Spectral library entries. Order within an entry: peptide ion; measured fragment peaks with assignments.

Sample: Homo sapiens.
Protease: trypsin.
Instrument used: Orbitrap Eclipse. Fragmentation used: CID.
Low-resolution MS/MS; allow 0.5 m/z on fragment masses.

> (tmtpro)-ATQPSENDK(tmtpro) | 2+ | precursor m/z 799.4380
305.2: 39
348.3: 40 = a1
355.1: 41
376.3: 156 = b1
377.2: 20 = b1 isotope
388.3: 20
433.2: 27 = y1-H2O
447.1: 25
450.2: 27
451.3: 369 = y1
452.3: 42 = y1 isotope
459.4: 20 = b2-H2O
477.3: 137 = b2
494.3: 38
503.1: 25
548.4: 18
561.3: 50 = y7++
566.3: 57 = y2
577.2: 105 = a3
582.6: 19
587.3: 155 = b3-H2O
588.3: 20
604.4: 36
605.3: 600 = b3
606.3: 87 = b3 isotope
645.0: 21
647.3: 35
663.3: 20 = y3-NH3
680.4: 141 = y3
681.4: 32 = y3 isotope
691.2: 103
702.2: 33
711.2: 19
711.9: 50
718.8: 30
733.2: 22
735.4: 37
740.2: 19
741.5: 18
745.1: 32
755.5: 23
758.9: 24
763.3: 23
767.1: 65
768.0: 37
769.1: 34
771.3: 48
776.6: 26
777.5: 118
778.4: 26
781.5: 103
782.4: 43
789.6: 19
790.6: 241 = precursor-H2O++
791.5: 37
896.4: 52 = y5
900.5: 20 = b6-H2O
918.4: 135 = b6
919.5: 19 = b6 isotope
975.4: 29 = y6-H2O
976.4: 33 = y6-NH3
992.5: 49
993.5: 1000 = y6
994.5: 225 = y6 isotope
1032.5: 46 = b7
1033.4: 22 = b7 isotope
1050.4: 19
1103.5: 28 = y7-H2O
1104.5: 116 = y7-NH3
1105.4: 19 = y7-NH3 isotope
1121.5: 60 = y7
1146.4: 22
1147.4: 482 = b8
1148.4: 167 = b8 isotope
1149.4: 21
1165.5: 36
1222.5: 322 = y8
1223.6: 66 = y8 isotope
1293.6: 61
1294.7: 25
1365.6: 25
1366.5: 24
1368.7: 128
1369.6: 45
1419.6: 29
1420.7: 33
1421.7: 22
1423.6: 33
1424.6: 32
1425.6: 50
1426.6: 28
1436.6: 117
1437.6: 206
1438.6: 163
1439.6: 183
1440.7: 242
1441.6: 266
1442.6: 420
1443.6: 340
1444.6: 86
Posterior probability: 99%

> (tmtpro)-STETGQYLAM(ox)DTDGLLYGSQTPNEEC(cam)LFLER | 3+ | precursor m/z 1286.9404
417.3: 89 = y3
564.4: 103 = y4
723.4: 75 = b4
803.4: 73
831.6: 72
837.4: 152 = y6
840.7: 74 = y14++
896.2: 272
897.0: 89
908.5: 207 = b6
912.8: 80
913.7: 124
922.2: 331 = y15++
923.1: 113
939.0: 78
944.0: 118
952.7: 561 = b15++
953.6: 162
966.5: 129 = y7
969.8: 86
978.8: 310 = y16++
1000.2: 177 = b16-H2O++
1009.2: 582 = b16++
1010.1: 224
1035.5: 90
1063.8: 156 = y18++
1066.4: 87
1071.5: 242 = b7
1072.6: 116 = b7 isotope
1073.7: 85
1082.1: 151
1090.8: 750 = b17++
1091.6: 228
1095.6: 77 = y8
1098.8: 124
1119.4: 262
1120.1: 162
1121.3: 109
1153.8: 105
1162.8: 186 = b19++ or y20-H2O++
1184.6: 457 = b8
1185.7: 263 = b8 isotope
1187.6: 86
1218.0: 240
1223.4: 74
1227.0: 224
1229.2: 122 = y21++
1245.9: 74
1246.7: 99
1254.7: 128
1255.7: 235 = b9
1256.6: 120 = b9 isotope
1259.7: 148
1268.3: 143 = b21-H2O++
1269.2: 91
1306.6: 942 = y10
1307.6: 821 = y10 isotope
1308.7: 343
1320.6: 76
1338.3: 192 = y23++
1339.2: 78
1395.1: 87
1402.7: 205 = b10
1403.8: 139 = b10 isotope
1407.7: 1000 = y11
1408.7: 795 = y11 isotope
1409.7: 323
1464.8: 109
1512.3: 110
1517.8: 76
1518.8: 134
1535.7: 94 = y12
1536.8: 161
1537.6: 88
1618.8: 89 = b12
1619.7: 77 = b12 isotope
1622.7: 116 = y13
1623.8: 88 = y13 isotope
1631.3: 86
1648.9: 182
1661.7: 93 = y14-H2O
1662.8: 98 = y14-H2O isotope
1663.9: 85
1679.8: 371 = y14
1680.8: 424 = y14 isotope
1681.7: 192
1682.8: 99
1708.7: 111
1713.5: 147
1722.2: 209
1722.9: 208
1733.8: 184 = b13
1734.8: 145 = b13 isotope
1770.1: 121
1779.2: 156
1843.0: 178 = b30++
1843.9: 284
1903.9: 260 = b15
1904.8: 316 = b15 isotope
1905.9: 126
Posterior probability: 99%

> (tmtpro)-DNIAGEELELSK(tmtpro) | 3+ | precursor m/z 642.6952
315.6: 36
372.2: 34
374.2: 28
389.3: 72
414.3: 28
430.2: 69
450.3: 37
451.3: 615 = y1
452.4: 121 = y1 isotope
454.5: 24
502.3: 45
512.3: 64
513.3: 81
517.4: 211 = b7++ or b2-NH3
529.3: 29
533.3: 27
534.3: 35 = b2
537.3: 42
538.3: 453 = y2
539.3: 55 = y2 isotope
542.6: 38
551.9: 34
553.0: 38
558.2: 31
559.9: 44
564.5: 39
571.3: 69
573.9: 459 = b8++
575.4: 26
576.8: 165
578.1: 45
579.2: 34
580.4: 26
581.4: 49
582.4: 29
588.4: 35
593.3: 32
595.0: 147
598.3: 33
603.5: 26
607.3: 35
609.4: 25
610.4: 27
612.5: 49
614.4: 47
615.5: 41
616.8: 31
618.6: 47
619.5: 35
620.6: 40
621.4: 38
622.2: 31
624.5: 99
625.4: 90
627.3: 38
629.5: 41
630.7: 245
633.5: 111 = y3-H2O
634.3: 27 = y3-H2O isotope
651.5: 119 = y3
669.7: 38
670.4: 51
694.9: 708 = b10++
696.1: 72
697.3: 25
702.4: 53
703.4: 47
716.4: 27
717.3: 25
718.4: 60 = b4
719.4: 25 = b4 isotope
720.2: 24
724.5: 61
726.3: 38
729.2: 50
732.7: 35
734.4: 37
737.8: 69
738.5: 1000 = b11++
739.5: 61
756.3: 30
762.5: 43 = y4-H2O
773.4: 40
775.5: 71 = b5
780.5: 56 = y4
787.4: 24
799.8: 50
856.4: 31
858.5: 37
875.7: 36
885.6: 27
902.4: 27
904.5: 103 = b6
905.3: 29 = b6 isotope
977.5: 24
1017.5: 54
1018.5: 34
1033.5: 114 = b7
1034.5: 26 = b7 isotope
1148.5: 27
Posterior probability: 99%

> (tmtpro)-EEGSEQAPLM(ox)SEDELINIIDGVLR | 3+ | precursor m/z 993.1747
444.3: 176 = y4
518.3: 82
559.4: 191 = y5
563.2: 65 = b2
653.1: 168
672.4: 283 = y6
673.4: 106 = y6 isotope
689.2: 74
738.5: 91
759.4: 176
760.4: 70
785.6: 84 = y7
793.1: 163
804.1: 81
818.4: 91 = b5-H2O
828.4: 68
831.3: 66
836.4: 107 = b5
858.6: 65
860.6: 99
882.5: 85 = y8-NH3
885.2: 86
899.5: 658 = y8
900.5: 224 = y8 isotope
901.6: 72
927.1: 188 = b14++
928.1: 67
931.3: 197
932.3: 69
944.6: 116
945.6: 79
948.8: 136
951.6: 72
952.5: 101
957.4: 110
959.7: 82
962.7: 186
963.7: 73
964.5: 256 = b6
965.5: 105 = b6 isotope
967.5: 84
971.3: 88
972.2: 257 = y17++
973.3: 88
974.9: 234
975.5: 138
976.4: 134
1012.6: 168 = y9
1013.6: 92 = y9 isotope
1015.8: 88
1017.5: 76 = b7-H2O
1031.6: 76
1034.3: 123
1035.5: 857 = b7
1036.6: 284 = b7 isotope
1040.2: 417 = b16++
1041.2: 139
1044.5: 127
1051.1: 125
1060.8: 85
1063.4: 68
1071.8: 98 = y19++
1082.3: 112
1097.0: 66 = b17++
1097.7: 110
1110.3: 160
1111.1: 76
1114.6: 101 = b8-H2O
1115.7: 90 = b8-H2O isotope
1117.0: 87
1125.7: 92 = y10
1130.3: 109
1144.7: 64 = b18-H2O++
1151.0: 68
1153.8: 1000 = b18++
1154.8: 255
1158.4: 114
1165.3: 102
1171.3: 104
1198.7: 101
1199.6: 67
1201.6: 101
1205.4: 77
1210.4: 420 = b19++
1211.2: 127
1245.7: 124 = b9
1246.6: 94 = b9 isotope
1267.7: 181 = b20++
1274.6: 83
1290.1: 67
1296.5: 103 = b21++
1345.6: 262 = b22++
1346.5: 233
1378.2: 108
1392.8: 117 = b10
1402.9: 73
1475.8: 79
1499.8: 67
1719.9: 65
1721.0: 66
Posterior probability: 99%

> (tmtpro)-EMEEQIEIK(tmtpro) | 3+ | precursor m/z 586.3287
262.1: 58
347.3: 28
373.1: 69
388.3: 35
391.1: 57
403.8: 44
412.3: 46
436.1: 35
444.2: 32
445.1: 39
446.3: 27
450.4: 56
451.3: 677 = y1
452.3: 101 = y1 isotope
462.2: 131
466.4: 51
476.3: 102 = b5++
484.0: 31
486.3: 93
487.3: 56
490.4: 41
503.6: 32
512.5: 33
515.3: 31
520.4: 28
521.3: 98
522.4: 26
523.6: 31
528.5: 35
530.2: 28
531.6: 35
532.8: 470 = b6++ or y6++
534.0: 33
536.4: 33
537.4: 28
538.3: 30
539.4: 28
542.0: 26
546.2: 29
547.2: 68
548.2: 39
551.0: 59
552.6: 30
553.5: 26
554.7: 50
555.4: 39
556.4: 29
557.3: 111
558.4: 70
563.4: 41
564.4: 295 = y2
565.4: 65
566.5: 67
567.5: 39
568.3: 183
569.5: 79
570.7: 254
571.7: 36
573.3: 63
574.3: 76
575.2: 134
576.5: 71
577.4: 459
597.4: 1000
598.4: 160
599.4: 36
619.5: 30
631.1: 27
640.1: 28
645.4: 37
649.4: 29
653.9: 681 = b8++
654.8: 66
673.5: 25
675.5: 30
685.4: 97
686.4: 59
693.4: 187 = y3
694.4: 86
702.3: 101
703.3: 60
710.5: 169
711.5: 45
720.3: 31
721.3: 36
737.4: 39
778.4: 27
781.5: 184
782.5: 41
823.5: 38 = b4
866.4: 32
897.4: 33
898.5: 32
910.6: 229
911.6: 40
951.4: 155 = b5
952.5: 30 = b5 isotope
979.5: 30
1064.5: 29 = b6
1193.5: 27 = b7
Posterior probability: 99%